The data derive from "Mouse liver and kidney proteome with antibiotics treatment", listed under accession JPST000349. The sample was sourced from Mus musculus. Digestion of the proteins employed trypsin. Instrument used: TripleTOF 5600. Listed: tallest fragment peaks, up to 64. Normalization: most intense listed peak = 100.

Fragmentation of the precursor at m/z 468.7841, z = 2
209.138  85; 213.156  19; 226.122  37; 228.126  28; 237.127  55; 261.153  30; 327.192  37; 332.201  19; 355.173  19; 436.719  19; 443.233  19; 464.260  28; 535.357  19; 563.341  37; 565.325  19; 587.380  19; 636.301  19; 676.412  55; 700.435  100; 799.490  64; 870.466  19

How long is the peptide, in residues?
Residues: 8.

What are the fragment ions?
261.153 y2, 700.435 y6, 799.490 y7, 464.260 b4, 563.341 b5, 676.412 b6, 209.138 a2

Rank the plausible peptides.
HVLNVLNK
Conf.: high